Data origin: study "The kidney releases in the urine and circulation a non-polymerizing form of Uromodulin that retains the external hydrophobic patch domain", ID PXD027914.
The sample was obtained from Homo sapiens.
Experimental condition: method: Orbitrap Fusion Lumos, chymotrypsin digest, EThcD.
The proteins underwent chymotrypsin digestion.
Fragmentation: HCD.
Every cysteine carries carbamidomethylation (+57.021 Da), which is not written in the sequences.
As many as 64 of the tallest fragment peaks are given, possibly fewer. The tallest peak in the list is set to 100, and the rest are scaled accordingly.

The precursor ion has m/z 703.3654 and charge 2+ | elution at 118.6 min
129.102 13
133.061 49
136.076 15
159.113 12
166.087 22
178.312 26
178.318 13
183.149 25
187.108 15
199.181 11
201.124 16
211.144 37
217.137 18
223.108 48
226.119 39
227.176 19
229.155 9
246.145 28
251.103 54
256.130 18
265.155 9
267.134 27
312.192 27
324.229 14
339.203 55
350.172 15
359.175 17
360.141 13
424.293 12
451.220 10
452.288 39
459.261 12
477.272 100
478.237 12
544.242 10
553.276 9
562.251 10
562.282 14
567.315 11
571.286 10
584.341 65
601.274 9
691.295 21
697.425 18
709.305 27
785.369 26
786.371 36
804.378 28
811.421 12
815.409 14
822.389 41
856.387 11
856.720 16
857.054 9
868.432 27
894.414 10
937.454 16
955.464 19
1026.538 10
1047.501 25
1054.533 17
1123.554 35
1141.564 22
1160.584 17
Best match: SYVTEELPQLIN
Chance of being right: 0.99
Could also be: -
Elemental formula: C63H100N14O22
Monoisotopic mass: 1404.7137 Da
Precursor mass error: +1.8 ppm
Backbone bonds with an ion: 8 of 11
Cleavage: one end was not made by the enzyme
Order taken from the database: S1-Y2, P8-Q9
Labelled peaks: y1 133.061, immonium Y 136.076, a2 223.108, y2 246.145, b2 251.103, internal LPQ 339.203, b3 350.172, internal TEE 360.141, b4 451.220, internal LPQL 452.288, b5-H2O 562.251, y5-NH3 567.315, y5 584.341, b6-H2O 691.295, y6 697.425, b6 709.305, b7-H2O 804.378, b7 822.389, b9 1047.501, b10 1160.584